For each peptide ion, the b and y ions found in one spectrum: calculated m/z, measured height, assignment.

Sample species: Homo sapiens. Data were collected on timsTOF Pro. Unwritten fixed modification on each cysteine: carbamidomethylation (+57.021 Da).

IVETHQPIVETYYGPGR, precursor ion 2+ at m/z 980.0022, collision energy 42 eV
342.202 : 62 [b(3)+]
386.215 : 100 [y(4)+]
443.250 : 56 [b(4)+]
549.278 : 27 [y(5)+]
580.309 : 27 [b(5)+]
708.367 : 93 [b(6)+]
712.341 : 47 [y(6)+]
813.389 : 11 [y(7)+]
918.504 : 54 [b(8)+]
942.432 : 26 [y(8)+]
1017.573 : 50 [b(9)+]
1154.584 : 13 [y(10)+]
1251.637 : 10 [y(11)+]

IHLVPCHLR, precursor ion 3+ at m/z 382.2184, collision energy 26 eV
251.150 : 56 [b(2)+]
288.203 : 10 [y(2)+]
341.676 : 28 [y(5)++]
364.234 : 19 [b(3)+]
425.262 : 49 [y(3)+]
463.303 : 5 [b(4)+]
560.355 : 23 [b(5)+]
585.293 : 35 [y(4)+]
682.345 : 100 [y(5)+]
781.414 : 5 [y(6)+]
894.498 : 27 [y(7)+]

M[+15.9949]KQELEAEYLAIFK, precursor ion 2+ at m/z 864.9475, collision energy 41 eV
276.138 : 54 [b(2)+]
294.181 : 61 [y(2)+]
404.196 : 33 [b(3)+]
407.265 : 34 [y(3)+]
478.302 : 74 [y(4)+]
533.239 : 100 [b(4)+]
591.386 : 20 [y(5)+]
646.323 : 5 [b(5)+]
754.450 : 29 [y(6)+]
775.365 : 33 [b(6)+]
846.403 : 28 [b(7)+]
883.492 : 23 [y(7)+]
954.529 : 22 [y(8)+]
975.445 : 21 [b(8)+]
1083.572 : 37 [y(9)+]
1138.509 : 10 [b(9)+]
1196.656 : 21 [y(10)+]
1251.593 : 6 [b(10)+]
1322.630 : 22 [b(11)+]
1325.699 : 30 [y(11)+]
1453.757 : 5 [y(12)+]

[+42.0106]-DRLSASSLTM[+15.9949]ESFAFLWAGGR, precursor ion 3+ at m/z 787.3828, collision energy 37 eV
289.162 : 43 [y(3)+]
360.199 : 29 [y(4)+]
427.230 : 86 [b(3)+]
514.262 : 100 [b(4)+]
546.278 : 79 [y(5)+]
585.299 : 56 [b(5)+]
625.290 : 79 [b(11)++]
659.362 : 47 [y(6)+]
672.331 : 64 [b(6)+]
742.340 : 62 [b(13)++]
759.363 : 78 [b(7)+]
806.431 : 46 [y(7)+]
872.447 : 51 [b(8)+]
877.468 : 70 [y(8)+]
967.459 : 25 [y(18)++]
973.495 : 26 [b(9)+]
1000.975 : 42 [b(17)++]
1024.536 : 57 [y(9)+]
1336.605 : 45 [b(12)+]

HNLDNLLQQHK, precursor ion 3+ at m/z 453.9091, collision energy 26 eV
252.109 : 33 [b(2)+]
284.172 : 45 [y(2)+]
327.190 : 33 [y(5)++]
354.177 : 29 [b(6)++]
365.193 : 58 [b(3)+]
412.230 : 24 [y(3)+]
480.220 : 85 [b(4)+]
540.289 : 44 [y(4)+]
594.263 : 100 [b(5)+]
653.373 : 65 [y(5)+]
707.347 : 31 [b(6)+]
766.457 : 34 [y(6)+]
880.500 : 29 [y(7)+]
995.527 : 20 [y(8)+]

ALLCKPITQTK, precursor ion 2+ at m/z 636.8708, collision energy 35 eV
248.160 : 27 [y(2)+]
298.213 : 12 [b(3)+]
376.219 : 12 [y(3)+]
458.243 : 21 [b(4)+]
477.267 : 26 [y(4)+]
586.338 : 9 [b(5)+]
590.351 : 12 [y(5)+]
683.391 : 3 [b(6)+]
687.404 : 100 [y(6)+]
796.475 : 4 [b(7)+]
815.499 : 38 [y(7)+]
897.523 : 8 [b(8)+]
975.529 : 30 [y(8)+]
1025.581 : 5 [b(9)+]
1088.613 : 8 [y(9)+]
1201.697 : 2 [y(10)+]

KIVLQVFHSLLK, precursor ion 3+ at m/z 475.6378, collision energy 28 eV
341.255 : 100 [b(3)+]
454.339 : 87 [b(4)+]
460.313 : 84 [y(4)+]
582.397 : 82 [b(5)+]
583.358 : 87 [b(10)++]
597.372 : 45 [y(5)+]
744.440 : 40 [y(6)+]
843.509 : 49 [y(7)+]
971.567 : 37 [y(8)+]
1084.651 : 93 [y(9)+]

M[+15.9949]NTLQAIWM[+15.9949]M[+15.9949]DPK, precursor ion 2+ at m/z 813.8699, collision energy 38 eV
244.166 : 60 [y(2)+]
262.086 : 100 [b(2)+]
359.193 : 50 [y(3)+]
363.133 : 36 [b(3)+]
476.217 : 43 [b(4)+]
506.228 : 9 [y(4)+]
604.276 : 43 [b(5)+]
653.263 : 39 [y(5)+]
675.313 : 44 [b(6)+]
788.397 : 33 [b(7)+]
839.343 : 44 [y(6)+]
952.427 : 70 [y(7)+]
974.476 : 8 [b(8)+]
1023.464 : 67 [y(8)+]
1151.522 : 67 [y(9)+]
1264.606 : 52 [y(10)+]
1383.574 : 19 [b(11)+]

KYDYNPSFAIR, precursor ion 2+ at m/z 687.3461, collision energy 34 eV
288.203 : 9 [y(2)+]
292.166 : 24 [b(2)+]
359.240 : 10 [y(3)+]
407.193 : 3 [b(3)+]
506.309 : 8 [y(4)+]
570.256 : 49 [b(4)+]
593.341 : 24 [y(5)+]
684.299 : 21 [b(5)+]
690.393 : 100 [y(6)+]
781.352 : 10 [b(6)+]
804.436 : 65 [y(7)+]
868.384 : 3 [b(7)+]
967.500 : 27 [y(8)+]
1015.452 : 20 [b(8)+]
1082.526 : 60 [y(9)+]
1086.489 : 20 [b(9)+]
1199.573 : 8 [b(10)+]
1245.590 : 18 [y(10)+]

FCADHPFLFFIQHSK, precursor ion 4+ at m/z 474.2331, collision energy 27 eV
308.106 : 20 [b(2)+]
364.645 : 38 [b(6)++]
371.204 : 100 [y(3)+]
379.143 : 30 [b(3)+]
380.211 : 29 [y(6)++]
438.179 : 31 [b(7)++]
453.745 : 39 [y(7)++]
494.170 : 25 [b(4)+]
494.721 : 35 [b(8)++]
499.262 : 13 [y(4)+]
568.255 : 12 [b(9)++]
583.821 : 15 [y(9)++]
612.346 : 52 [y(5)+]
631.229 : 10 [b(5)+]
728.282 : 31 [b(6)+]
759.415 : 45 [y(6)+]
793.909 : 48 [y(13)++]
875.350 : 30 [b(7)+]
906.483 : 31 [y(7)+]
988.435 : 23 [b(8)+]
1019.567 : 22 [y(8)+]
1135.503 : 10 [b(9)+]